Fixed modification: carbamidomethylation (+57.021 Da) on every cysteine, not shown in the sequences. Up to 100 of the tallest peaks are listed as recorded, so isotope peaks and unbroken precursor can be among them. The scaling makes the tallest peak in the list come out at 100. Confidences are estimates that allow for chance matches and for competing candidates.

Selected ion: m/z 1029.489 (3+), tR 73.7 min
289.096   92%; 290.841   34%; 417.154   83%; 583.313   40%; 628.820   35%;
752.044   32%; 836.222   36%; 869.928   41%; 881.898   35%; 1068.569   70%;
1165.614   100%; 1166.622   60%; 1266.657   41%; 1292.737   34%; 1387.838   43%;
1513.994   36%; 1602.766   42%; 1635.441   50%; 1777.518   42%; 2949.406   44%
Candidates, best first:
  CQQVQQNFTTLHGYDTPPPLTEAGLDR [weak, 60%]
Observed mass: 3085.445 Da
Ions assigned:
- 289.096: b2
- 417.154: b3
- 583.313: y11++
- 869.928: y16++
- 1068.569: y10
- 1165.614: y11
- 1166.622: y11 M+1
- 1266.657: y12

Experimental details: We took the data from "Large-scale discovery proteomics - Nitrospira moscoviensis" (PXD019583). Sample species: Nitrospira moscoviensis. Conditions of this sample: run type: fraction series; strain: M-1; genome: NZ_CP011801.1; material: cells; medium: NOB mineral salts medium with nitrite; setting: membrane bioreactor, steady state; extract: soluble protein fraction, high pH reversed-phase fractionated; fraction: high pH fraction 5. Cleavage enzyme: trypsin. The mass spectrometer was Q Exactive.